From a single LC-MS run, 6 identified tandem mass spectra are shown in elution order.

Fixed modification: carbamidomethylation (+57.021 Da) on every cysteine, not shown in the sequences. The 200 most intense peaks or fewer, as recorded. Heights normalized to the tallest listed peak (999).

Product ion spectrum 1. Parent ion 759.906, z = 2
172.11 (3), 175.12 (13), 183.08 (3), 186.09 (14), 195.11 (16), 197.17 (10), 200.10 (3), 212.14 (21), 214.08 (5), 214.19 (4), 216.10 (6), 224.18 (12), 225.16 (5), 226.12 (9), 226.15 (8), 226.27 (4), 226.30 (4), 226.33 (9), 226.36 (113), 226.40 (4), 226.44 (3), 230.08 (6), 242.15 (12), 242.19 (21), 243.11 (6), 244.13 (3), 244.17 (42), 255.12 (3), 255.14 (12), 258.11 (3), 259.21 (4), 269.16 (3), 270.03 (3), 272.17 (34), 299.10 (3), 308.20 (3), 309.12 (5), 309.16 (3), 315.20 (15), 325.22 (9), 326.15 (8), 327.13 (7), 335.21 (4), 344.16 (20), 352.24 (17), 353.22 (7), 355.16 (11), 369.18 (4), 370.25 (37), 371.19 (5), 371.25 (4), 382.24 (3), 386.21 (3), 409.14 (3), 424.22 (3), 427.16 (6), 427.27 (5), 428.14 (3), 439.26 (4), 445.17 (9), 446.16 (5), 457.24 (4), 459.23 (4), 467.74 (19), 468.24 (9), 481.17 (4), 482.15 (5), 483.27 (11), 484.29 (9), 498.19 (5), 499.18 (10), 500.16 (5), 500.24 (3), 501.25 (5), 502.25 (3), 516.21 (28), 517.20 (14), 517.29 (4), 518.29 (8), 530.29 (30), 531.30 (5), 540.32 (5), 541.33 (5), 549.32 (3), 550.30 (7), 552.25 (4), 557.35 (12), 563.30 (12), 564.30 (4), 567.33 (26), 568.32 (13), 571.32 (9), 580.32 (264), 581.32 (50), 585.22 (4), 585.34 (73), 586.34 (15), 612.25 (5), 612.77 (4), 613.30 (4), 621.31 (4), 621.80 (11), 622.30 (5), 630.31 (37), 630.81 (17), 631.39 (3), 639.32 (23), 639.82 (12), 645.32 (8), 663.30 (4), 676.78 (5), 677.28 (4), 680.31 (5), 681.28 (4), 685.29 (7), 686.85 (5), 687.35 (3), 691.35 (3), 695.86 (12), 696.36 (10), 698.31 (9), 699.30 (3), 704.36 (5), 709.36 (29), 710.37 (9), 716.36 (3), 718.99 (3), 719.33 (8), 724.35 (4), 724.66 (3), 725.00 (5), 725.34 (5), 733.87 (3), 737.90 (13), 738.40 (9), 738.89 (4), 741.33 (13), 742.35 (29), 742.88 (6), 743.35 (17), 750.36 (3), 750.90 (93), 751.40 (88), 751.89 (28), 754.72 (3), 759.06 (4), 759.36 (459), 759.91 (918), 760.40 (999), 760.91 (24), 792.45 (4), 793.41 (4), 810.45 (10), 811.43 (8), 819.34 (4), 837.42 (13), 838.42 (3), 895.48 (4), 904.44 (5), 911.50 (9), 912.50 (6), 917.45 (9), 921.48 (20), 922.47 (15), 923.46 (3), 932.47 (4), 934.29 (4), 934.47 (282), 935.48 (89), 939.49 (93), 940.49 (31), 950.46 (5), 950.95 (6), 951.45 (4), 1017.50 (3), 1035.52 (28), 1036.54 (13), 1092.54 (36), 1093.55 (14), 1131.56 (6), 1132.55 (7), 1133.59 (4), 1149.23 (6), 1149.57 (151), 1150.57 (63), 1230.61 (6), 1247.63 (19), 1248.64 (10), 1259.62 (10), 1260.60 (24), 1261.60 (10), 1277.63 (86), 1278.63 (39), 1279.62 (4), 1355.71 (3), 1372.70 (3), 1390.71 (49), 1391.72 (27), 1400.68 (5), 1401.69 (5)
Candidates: {"KLQGGTPQEPPNPR": "99%"}
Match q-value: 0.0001
Peaks accounted for:
759.91: precursor^2+
934.47: y8
580.32: y5
1149.57: y11
939.49: b9
750.90: precursor-18^2+
935.48: y8 isotope
751.40: precursor-18^2+ isotope
1277.63: y12
585.34: b6
1150.57: y11 isotope
581.32: y5 isotope
1390.71: y13
1278.63: y12 isotope
630.31: y12-18^2+
370.25: b3
1092.54: y10
272.17: y2
940.49: b9 isotope
709.36: y6
1035.52: y9
1391.72: y13 isotope
567.33: b6-18
1260.60: y12-17
639.32: y12^2+
242.19: b2
344.16: int. QGGT
921.48: b9-18
1247.63: b12
467.74: y8^2+
352.24: b3-18
630.81: y12-18^2+ isotope
195.11: int. PP
586.34: b6 isotope
1093.55: y10 isotope
186.09: int. QG
175.12: y1
837.42: y7
1036.54: b10
639.82: y12^2+ isotope
242.15: int. LQ
255.14: y2-17
695.86: y13^2+
563.30: y5-17
224.18: b2-18
355.16: int. PQE
483.27: y4
1261.60: y12-17 isotope
1248.64: b12 isotope
1259.62: y12-18
810.45: b8
696.36: y13^2+ isotope
911.50: a9
468.24: y8^2+ isotope
917.45: y8-17
710.37: y6 isotope
226.12: int. PQ
484.29: b5
1132.55: y11-17
353.22: b3-17
243.11: int. QGG
1230.61: b12-17
216.10: int. GGT
1131.56: y11-18
912.50: a9 isotope
427.27: b4
225.16: b2-17
686.85: y13-18^2+
459.23: y8-17^2+
564.30: y5-17 isotope
214.19: a2
369.18: y3-17
1133.59: b11
371.25: b3 isotope
1017.50: y9-18
691.35: y6-18
309.16: int. PPN
386.21: y3
1372.70: y13-18
838.42: y7 isotope
258.11: int. QE

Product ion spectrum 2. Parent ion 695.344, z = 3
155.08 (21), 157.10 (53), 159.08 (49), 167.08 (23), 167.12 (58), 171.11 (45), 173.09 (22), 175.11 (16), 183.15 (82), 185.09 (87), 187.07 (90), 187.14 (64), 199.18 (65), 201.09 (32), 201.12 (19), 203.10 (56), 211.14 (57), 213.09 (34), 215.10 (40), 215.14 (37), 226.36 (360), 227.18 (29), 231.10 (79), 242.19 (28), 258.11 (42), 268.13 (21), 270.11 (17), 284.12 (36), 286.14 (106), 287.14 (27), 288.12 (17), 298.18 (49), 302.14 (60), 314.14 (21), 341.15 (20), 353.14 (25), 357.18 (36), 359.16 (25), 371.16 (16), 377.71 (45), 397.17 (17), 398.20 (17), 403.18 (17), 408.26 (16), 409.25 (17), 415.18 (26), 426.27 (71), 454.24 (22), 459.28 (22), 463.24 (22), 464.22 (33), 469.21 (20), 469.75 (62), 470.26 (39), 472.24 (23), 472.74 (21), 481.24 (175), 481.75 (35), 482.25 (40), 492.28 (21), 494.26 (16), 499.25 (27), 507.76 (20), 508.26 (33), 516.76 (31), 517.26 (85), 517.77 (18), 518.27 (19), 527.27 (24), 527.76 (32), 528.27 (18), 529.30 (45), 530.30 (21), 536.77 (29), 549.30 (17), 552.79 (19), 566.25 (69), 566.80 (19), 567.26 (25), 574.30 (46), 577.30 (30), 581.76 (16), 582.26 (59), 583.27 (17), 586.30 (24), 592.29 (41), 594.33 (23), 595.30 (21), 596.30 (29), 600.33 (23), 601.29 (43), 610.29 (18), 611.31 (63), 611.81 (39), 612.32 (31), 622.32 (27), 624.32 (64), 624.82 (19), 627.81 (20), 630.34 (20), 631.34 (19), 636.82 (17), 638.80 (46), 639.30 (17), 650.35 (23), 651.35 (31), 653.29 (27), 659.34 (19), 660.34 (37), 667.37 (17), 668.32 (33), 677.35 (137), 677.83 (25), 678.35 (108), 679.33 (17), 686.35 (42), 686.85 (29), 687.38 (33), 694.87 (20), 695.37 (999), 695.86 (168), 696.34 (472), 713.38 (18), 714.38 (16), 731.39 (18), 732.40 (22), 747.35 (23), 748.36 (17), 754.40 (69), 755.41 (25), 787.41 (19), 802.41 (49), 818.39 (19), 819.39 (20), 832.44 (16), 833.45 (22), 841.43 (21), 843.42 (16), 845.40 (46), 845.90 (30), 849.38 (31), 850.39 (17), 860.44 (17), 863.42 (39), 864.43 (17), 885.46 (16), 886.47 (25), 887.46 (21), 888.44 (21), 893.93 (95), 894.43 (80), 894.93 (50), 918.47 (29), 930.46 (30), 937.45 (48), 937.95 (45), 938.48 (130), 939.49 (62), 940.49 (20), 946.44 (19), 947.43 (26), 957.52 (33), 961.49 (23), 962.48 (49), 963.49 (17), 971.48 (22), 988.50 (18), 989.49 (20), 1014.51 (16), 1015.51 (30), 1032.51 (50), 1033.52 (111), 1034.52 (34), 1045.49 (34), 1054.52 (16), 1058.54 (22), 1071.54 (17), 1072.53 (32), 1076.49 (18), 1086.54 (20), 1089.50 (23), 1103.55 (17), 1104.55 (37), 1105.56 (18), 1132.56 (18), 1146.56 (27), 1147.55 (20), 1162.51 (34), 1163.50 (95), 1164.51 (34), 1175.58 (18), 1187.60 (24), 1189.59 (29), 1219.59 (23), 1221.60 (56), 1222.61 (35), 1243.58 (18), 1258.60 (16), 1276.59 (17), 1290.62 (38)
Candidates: {"PLSPPAQGDPGEPSPCRPPK": "90%"}
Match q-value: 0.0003
Peaks accounted for:
938.48: y8
893.93: y17^2+
183.15: a2
894.43: y17^2+ isotope
754.40: y6
611.31: y11^2+
939.49: y8 isotope
469.75: y8^2+
211.14: b2
1221.60: y11
894.93: y17^2+ 2nd isotope
298.18: b3
937.45: y18^2+
845.40: y16^2+
937.95: y18^2+ isotope
377.71: y6^2+
171.11: y3^2+
611.81: y11^2+ isotope
863.42: b9
1222.61: y11 isotope
845.90: y16^2+ isotope
755.41: y6 isotope
841.43: y7
492.28: b5
940.49: y8 2nd isotope
1243.58: b13
864.43: b9 isotope

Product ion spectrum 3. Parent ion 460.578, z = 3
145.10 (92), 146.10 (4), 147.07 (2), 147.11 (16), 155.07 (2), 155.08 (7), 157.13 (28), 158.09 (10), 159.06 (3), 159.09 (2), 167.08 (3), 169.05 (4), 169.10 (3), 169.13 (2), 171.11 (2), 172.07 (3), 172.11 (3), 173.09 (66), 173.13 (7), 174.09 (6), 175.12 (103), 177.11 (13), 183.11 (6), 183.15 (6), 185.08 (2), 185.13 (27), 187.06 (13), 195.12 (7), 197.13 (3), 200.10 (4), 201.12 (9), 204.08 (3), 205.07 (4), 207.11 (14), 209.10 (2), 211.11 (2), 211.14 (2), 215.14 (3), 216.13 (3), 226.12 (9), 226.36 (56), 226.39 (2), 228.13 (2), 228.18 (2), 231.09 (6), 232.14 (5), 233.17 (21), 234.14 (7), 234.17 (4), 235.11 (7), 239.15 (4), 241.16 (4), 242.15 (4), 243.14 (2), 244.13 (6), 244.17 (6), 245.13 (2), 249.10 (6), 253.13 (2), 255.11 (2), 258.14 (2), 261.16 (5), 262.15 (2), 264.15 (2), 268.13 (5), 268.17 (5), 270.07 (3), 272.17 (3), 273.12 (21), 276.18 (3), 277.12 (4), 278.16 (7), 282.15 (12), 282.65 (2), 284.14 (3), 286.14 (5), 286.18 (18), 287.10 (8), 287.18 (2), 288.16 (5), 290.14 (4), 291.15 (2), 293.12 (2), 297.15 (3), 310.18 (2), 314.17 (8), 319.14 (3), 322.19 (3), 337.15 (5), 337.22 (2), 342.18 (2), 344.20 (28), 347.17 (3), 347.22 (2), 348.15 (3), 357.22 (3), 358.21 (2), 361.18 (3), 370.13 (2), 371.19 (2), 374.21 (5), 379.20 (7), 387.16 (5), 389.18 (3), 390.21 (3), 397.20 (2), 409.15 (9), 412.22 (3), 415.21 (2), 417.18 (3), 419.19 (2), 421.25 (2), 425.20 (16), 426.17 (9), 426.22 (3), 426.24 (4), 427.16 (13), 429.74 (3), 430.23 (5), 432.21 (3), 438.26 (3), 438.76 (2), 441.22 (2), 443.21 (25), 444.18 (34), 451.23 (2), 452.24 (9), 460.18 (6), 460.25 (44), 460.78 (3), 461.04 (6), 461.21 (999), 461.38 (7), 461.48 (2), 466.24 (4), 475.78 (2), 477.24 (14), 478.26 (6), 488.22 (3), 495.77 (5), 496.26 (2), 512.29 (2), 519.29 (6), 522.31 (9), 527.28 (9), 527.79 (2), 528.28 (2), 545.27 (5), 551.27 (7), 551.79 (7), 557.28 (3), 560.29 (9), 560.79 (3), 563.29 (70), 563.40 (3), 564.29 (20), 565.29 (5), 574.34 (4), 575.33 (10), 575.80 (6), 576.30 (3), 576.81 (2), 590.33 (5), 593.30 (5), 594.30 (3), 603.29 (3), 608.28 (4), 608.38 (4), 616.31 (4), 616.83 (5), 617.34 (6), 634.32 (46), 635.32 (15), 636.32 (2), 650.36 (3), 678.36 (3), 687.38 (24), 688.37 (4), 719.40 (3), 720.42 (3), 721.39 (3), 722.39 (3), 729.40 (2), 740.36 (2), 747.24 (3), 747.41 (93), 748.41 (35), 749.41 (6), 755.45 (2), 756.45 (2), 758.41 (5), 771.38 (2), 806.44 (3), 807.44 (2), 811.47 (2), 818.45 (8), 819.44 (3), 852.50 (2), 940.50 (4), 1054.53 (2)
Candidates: {"FLEDKPQFISR": "90%"}
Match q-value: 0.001
Peaks accounted for:
175.12: y1
747.41: y6
748.41: y6 isotope
233.17: a2
158.09: y1-17
560.29: y9^2+
551.79: y9-17^2+
617.34: y10^2+ isotope
749.41: y6 2nd isotope
261.16: b2
495.77: y8^2+
616.83: y10^2+
374.21: y6^2+
234.17: a2 isotope
390.21: b3
438.26: y7^2+
560.79: y9^2+ isotope
650.36: y5
429.74: y7-17^2+
262.15: y2
729.40: y6-18
438.76: y7^2+ isotope
358.21: y3-17

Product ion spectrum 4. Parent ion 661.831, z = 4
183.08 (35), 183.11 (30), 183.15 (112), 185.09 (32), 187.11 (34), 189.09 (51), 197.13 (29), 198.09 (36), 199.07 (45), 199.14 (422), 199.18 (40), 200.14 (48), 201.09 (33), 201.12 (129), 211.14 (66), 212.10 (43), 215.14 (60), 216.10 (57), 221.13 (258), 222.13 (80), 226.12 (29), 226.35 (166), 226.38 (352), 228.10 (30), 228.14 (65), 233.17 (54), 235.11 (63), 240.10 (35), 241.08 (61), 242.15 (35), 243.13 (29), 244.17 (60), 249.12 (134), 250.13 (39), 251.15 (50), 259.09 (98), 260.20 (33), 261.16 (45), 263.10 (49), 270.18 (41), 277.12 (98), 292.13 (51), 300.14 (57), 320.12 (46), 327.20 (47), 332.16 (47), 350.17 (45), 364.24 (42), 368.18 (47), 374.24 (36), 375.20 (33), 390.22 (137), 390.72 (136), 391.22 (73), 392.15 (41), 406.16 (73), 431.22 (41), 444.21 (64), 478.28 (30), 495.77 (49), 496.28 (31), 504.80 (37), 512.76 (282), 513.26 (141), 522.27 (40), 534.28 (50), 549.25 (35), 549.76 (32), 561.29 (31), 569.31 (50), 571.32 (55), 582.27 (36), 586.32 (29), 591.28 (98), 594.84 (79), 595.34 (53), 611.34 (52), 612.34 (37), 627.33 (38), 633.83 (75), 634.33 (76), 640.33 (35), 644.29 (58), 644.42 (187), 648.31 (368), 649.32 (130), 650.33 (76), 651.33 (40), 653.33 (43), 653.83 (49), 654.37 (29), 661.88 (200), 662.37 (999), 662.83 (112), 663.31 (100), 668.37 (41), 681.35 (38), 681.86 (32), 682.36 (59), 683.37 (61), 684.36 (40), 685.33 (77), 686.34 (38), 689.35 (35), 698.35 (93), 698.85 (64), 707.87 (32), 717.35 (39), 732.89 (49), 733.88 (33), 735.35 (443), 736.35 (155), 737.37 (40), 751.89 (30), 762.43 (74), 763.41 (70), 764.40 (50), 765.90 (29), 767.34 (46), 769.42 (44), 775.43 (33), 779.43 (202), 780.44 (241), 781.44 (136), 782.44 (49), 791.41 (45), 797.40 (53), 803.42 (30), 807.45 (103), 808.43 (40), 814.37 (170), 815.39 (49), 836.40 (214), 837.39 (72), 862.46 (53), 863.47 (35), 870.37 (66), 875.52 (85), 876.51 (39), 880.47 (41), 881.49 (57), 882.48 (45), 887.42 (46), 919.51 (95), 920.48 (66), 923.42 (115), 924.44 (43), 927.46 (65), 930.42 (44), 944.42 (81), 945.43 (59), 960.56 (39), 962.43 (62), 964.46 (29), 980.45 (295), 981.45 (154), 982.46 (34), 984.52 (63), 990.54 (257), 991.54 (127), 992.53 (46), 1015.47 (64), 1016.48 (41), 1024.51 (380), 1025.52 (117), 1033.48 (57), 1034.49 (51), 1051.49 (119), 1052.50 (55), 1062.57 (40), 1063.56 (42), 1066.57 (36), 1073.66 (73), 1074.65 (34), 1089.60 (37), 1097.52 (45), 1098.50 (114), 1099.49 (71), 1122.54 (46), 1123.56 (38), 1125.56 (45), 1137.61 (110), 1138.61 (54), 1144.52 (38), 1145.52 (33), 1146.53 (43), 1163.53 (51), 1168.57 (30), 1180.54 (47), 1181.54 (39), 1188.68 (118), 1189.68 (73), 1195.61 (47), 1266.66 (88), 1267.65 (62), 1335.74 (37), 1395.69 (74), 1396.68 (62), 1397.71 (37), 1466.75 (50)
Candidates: {"VVAGVLHLGNIDFEEAGSTSGGCNLK": "90%"}
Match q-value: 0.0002
Peaks accounted for:
735.35: y7
199.14: b2
648.31: y6
980.45: y10
836.40: y8
736.35: y7 isotope
981.45: y10 isotope
649.32: y6 isotope
1051.49: y11
1188.68: b12
923.42: y9
594.84: b12^2+
650.33: y6 2nd isotope
1189.68: b12 isotope
1073.66: b11
837.39: y8 isotope
228.14: int. VAG
962.43: y10-18
1033.48: y11-18
216.10: int. AGS
1052.50: y11 isotope
595.34: b12^2+ isotope
797.40: b15^2+
1034.49: y11-18 isotope
534.28: y4
732.89: b14^2+
327.20: b4
1180.54: y12
368.18: y7^2+
364.24: int. LHL
270.18: b3
668.37: b13^2+
392.15: int. DFE
651.33: y6 3rd isotope
1181.54: y12 isotope
960.56: b10
1335.74: b13
198.09: int. AGS-18
374.24: y3
982.46: y10 2nd isotope
260.20: y2
586.32: b12-17^2+

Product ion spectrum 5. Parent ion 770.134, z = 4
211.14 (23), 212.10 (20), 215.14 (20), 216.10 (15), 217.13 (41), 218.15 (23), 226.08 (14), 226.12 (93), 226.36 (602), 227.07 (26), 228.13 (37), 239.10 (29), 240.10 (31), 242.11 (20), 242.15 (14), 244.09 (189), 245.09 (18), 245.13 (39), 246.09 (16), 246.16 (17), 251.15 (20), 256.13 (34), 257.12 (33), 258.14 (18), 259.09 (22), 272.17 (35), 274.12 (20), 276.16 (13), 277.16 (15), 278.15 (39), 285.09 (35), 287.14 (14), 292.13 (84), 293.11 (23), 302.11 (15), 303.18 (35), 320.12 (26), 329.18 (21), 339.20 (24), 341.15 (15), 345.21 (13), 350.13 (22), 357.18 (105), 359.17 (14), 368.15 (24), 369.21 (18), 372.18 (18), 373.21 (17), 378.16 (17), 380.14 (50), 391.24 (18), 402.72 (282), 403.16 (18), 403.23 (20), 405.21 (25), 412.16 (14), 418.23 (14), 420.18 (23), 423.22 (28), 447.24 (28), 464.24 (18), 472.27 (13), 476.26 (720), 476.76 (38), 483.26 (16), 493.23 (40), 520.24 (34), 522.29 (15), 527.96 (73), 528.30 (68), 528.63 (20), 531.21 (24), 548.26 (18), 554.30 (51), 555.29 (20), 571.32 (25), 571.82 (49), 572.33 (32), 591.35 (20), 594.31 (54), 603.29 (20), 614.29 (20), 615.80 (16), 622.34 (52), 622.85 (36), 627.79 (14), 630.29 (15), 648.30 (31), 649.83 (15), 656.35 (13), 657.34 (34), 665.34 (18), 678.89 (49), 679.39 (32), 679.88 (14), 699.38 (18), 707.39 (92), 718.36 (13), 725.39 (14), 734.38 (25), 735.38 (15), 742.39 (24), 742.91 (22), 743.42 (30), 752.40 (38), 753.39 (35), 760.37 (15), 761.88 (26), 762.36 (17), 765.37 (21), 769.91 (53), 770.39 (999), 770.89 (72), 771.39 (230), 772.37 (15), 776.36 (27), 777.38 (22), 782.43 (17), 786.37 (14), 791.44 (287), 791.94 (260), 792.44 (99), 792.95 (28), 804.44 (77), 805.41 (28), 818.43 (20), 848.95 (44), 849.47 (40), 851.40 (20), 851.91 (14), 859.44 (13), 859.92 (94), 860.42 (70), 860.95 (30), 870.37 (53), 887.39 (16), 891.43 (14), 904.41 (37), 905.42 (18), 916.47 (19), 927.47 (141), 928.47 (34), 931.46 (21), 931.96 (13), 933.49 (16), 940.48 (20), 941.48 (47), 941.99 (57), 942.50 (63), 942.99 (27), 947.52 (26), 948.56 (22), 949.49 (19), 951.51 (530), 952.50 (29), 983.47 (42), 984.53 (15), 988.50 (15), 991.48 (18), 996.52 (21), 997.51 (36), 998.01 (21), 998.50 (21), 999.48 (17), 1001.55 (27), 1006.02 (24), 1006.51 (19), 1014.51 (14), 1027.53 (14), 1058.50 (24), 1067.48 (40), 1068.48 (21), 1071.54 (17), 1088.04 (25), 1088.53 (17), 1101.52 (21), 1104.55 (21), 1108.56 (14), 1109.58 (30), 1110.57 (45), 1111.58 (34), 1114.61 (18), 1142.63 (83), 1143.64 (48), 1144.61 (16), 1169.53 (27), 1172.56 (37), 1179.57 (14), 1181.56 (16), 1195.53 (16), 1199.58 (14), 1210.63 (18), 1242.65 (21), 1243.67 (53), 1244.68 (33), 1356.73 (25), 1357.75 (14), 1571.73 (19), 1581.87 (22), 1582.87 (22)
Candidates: {"DQLYQQQYQWDPQLTPARPQGLFEK": "99%"}
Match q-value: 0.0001
Peaks accounted for:
791.44: y14^2+
791.94: y14^2+ isotope
244.09: b2
357.18: b3
792.44: y14^2+ 2nd isotope
1142.63: y10
527.96: y14^3+
528.30: y14^3+ isotope
942.50: y16^2+ isotope
941.99: y16^2+
1243.67: y11
622.34: y11^2+
678.89: y12^2+
571.82: y10^2+
1143.64: y10 isotope
848.95: y15^2+
1067.48: b8
904.41: b7
622.85: y11^2+ isotope
997.51: y17-17^2+
520.24: b4
1244.68: y11 isotope
679.39: y12^2+ isotope
648.30: b5
792.95: y14^2+ 3rd isotope
423.22: y3
776.36: b6
227.07: b2-17
405.21: y3-18
1006.02: y17^2+
339.20: int. PQL
420.18: int. YQQ
1582.87: y14 isotope
1581.87: y14
742.91: y13^2+
1068.48: b8 isotope
329.18: a3
998.01: y17-17^2+ isotope
1006.51: y17^2+ isotope
245.09: b2 isotope
905.42: b7 isotope
258.14: y2-18
782.43: y14-18^2+
1195.53: b9
933.49: y16-17^2+
887.39: b7-17
216.10: a2
630.29: b5-18
341.15: int. DPQ
226.08: b2-18
276.16: y2

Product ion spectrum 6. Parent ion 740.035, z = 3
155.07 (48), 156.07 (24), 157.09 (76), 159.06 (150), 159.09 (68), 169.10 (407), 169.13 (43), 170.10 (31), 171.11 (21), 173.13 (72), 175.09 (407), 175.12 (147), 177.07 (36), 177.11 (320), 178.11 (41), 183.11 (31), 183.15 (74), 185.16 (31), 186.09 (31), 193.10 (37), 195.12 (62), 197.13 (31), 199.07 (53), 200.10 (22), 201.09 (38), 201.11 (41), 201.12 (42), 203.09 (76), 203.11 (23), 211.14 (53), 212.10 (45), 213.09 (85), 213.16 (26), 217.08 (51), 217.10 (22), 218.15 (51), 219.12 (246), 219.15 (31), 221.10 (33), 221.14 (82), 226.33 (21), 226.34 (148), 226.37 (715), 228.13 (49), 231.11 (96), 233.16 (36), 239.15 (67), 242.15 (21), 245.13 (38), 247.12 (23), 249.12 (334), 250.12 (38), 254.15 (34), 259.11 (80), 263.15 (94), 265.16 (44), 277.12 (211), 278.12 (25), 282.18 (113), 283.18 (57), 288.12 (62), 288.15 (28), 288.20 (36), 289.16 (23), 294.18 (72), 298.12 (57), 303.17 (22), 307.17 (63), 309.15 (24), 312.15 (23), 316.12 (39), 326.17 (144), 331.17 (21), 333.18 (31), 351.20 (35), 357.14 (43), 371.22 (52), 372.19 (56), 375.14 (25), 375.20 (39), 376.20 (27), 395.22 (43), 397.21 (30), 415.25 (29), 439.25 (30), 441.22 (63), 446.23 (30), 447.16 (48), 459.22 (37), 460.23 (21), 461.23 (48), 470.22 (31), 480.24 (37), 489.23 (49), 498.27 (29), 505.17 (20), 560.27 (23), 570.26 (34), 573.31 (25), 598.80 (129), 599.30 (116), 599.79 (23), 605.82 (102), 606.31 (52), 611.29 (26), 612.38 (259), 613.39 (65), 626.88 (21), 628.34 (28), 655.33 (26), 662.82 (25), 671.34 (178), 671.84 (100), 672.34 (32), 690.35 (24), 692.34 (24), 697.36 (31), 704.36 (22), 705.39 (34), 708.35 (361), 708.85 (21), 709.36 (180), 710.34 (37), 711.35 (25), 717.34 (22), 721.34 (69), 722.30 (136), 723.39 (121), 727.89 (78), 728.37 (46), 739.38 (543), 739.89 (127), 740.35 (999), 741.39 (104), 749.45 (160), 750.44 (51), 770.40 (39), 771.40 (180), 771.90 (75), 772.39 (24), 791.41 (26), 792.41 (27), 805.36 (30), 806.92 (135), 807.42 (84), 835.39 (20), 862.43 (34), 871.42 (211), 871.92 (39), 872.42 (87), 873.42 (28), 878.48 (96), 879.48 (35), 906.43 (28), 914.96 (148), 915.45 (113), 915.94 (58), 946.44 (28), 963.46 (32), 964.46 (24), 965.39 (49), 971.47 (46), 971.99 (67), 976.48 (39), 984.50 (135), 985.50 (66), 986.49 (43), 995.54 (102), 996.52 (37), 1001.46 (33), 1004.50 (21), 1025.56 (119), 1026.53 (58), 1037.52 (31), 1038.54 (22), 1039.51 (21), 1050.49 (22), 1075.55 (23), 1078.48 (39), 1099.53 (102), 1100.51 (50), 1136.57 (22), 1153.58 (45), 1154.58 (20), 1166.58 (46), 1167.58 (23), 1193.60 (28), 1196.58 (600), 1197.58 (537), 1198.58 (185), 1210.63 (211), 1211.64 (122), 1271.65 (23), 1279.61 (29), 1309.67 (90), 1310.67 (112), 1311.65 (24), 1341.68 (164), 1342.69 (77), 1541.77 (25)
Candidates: {"EFLSEASIMGQFEHPNIIR": "99%"}
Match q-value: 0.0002
Peaks accounted for:
249.12: a2
612.38: y5
277.12: b2
1210.63: y10
771.40: y13^2+
671.34: y11^2+
1341.68: y11
749.45: y6
914.96: y16^2+
175.12: y1
806.92: y14^2+
1211.64: y10 isotope
1025.56: y8
915.45: y16^2+ isotope
605.82: y10^2+
671.84: y11^2+ isotope
878.48: y7
807.42: y14^2+ isotope
259.11: b2-18
727.89: y12^2+
1342.69: y11 isotope
771.90: y13^2+ isotope
613.39: y5 isotope
372.19: b3-18
250.12: a2 isotope
459.22: b4-18
288.20: y2
862.43: y15-18^2+
672.34: y11^2+ 2nd isotope
1193.60: y10-17
906.43: y16-17^2+
1541.77: y13
662.82: y11-17^2+
278.12: b2 isotope
1136.57: y9-17
Probably mixed in: APLPDLYPFGTMR (2+), giving b2 169.10, b3 282.18, y6 708.35, y8 984.50, y9 1099.53, y10 1196.58, y11 1309.67

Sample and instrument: Species: Homo sapiens. Pan-14-3-3 antibody immunoprecipitation from 1 mg lysate on protein A/G magnetic beads, on-bead trypsin digestion, C18 desalting; nanoLC C18 50 cm, 68 min gradient, Orbitrap Exploris 480, DDA HCD positive mode. Experimental condition: strain: MCF7; material: cells; extract: pan-14-3-3 immunoprecipitation. Proteolytic enzyme: trypsin. Spectra were recorded on Orbitrap Exploris 480 using HCD fragmentation.